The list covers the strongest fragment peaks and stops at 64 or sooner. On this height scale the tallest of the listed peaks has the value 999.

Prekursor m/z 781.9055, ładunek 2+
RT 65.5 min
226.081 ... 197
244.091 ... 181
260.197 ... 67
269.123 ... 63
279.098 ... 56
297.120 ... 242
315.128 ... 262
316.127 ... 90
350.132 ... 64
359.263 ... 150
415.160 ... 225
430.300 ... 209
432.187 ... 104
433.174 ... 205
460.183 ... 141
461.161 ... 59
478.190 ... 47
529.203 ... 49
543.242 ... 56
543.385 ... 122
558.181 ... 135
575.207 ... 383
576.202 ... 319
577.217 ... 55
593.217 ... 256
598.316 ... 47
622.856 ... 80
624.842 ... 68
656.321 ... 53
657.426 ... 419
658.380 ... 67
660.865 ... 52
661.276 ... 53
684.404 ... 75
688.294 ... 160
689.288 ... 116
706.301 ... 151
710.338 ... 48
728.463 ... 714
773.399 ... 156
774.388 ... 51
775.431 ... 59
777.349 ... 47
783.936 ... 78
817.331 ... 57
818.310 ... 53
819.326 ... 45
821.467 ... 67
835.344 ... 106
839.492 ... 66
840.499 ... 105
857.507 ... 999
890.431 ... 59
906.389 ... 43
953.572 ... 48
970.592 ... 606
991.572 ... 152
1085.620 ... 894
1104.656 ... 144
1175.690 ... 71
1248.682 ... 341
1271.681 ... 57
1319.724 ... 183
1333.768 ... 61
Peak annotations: y2 260.197 | y3 359.263 | y4 430.300 | y5 543.385 | y6 657.426 | y7 728.463 | y8 857.507 | y9 970.592 | y10 1085.620 | y11 1248.682 | y11++ 624.842 | y12 1319.724 | b2 244.091 | b3 315.128 | b4 478.190 | b5 593.217 | b6 706.301 | b7 835.344 | b8 906.389 | y8-H2O 839.492 | y9-NH3 953.572 | b2-H2O 226.081 | b3-H2O 297.120 | b4-H2O 460.183 | b4-NH3 461.161 | b5-H2O 575.207 | b6-H2O 688.294 | b7-H2O 817.331 | b7-NH3 818.310 | precursor-NH3++ 773.399 | internal-YD 279.098 | internal-AYD 350.132
Best candidate: ENAYDLEANLAVLK
Probability correct: 99%
Other candidates: nothing close
PTMs: none
Chemical formula: C69H111N17O24
Error: -1.5 ppm
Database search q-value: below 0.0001
From protein: Eukaryotic translation initiation factor 3 subunit K (EIF3K, Q9UBQ5)
Location: 39-52
Species: Homo sapiens
Precursor neutral mass: 1561.796 Da
Stretches of unproven order: E1-N2, L13-K14

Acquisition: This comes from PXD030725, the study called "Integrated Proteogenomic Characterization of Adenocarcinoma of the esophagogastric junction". Biological source: Homo sapiens. Recorded for this sample: material: esophagogastric junction tissue. enzyme=trypsin. MS instrument: autoflex.